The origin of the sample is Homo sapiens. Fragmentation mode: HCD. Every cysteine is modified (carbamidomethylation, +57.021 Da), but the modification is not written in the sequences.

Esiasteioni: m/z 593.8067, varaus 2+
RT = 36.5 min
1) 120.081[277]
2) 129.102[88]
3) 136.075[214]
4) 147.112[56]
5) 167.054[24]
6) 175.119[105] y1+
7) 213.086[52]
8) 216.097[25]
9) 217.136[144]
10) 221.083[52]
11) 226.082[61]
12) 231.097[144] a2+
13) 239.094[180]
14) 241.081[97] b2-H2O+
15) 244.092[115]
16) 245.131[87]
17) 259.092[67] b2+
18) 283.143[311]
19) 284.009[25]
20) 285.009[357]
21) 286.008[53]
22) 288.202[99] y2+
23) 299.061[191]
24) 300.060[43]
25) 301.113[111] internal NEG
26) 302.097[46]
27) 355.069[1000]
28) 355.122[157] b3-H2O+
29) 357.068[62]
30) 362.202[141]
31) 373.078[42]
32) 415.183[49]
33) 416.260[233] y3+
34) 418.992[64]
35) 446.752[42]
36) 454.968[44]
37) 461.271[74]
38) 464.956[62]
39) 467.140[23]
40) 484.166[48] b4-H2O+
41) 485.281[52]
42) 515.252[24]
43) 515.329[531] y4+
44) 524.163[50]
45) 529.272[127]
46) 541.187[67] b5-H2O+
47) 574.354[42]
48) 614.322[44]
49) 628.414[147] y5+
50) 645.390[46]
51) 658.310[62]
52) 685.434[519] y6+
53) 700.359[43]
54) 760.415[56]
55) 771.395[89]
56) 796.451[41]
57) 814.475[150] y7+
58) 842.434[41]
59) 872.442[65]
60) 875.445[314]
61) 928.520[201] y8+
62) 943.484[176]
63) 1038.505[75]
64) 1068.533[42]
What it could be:
* EENEGIVQLR (secure, 99%)
Chemical formula: C49H83N15O19 | Cleavages seen: 8 of 9 | Species: Homo sapiens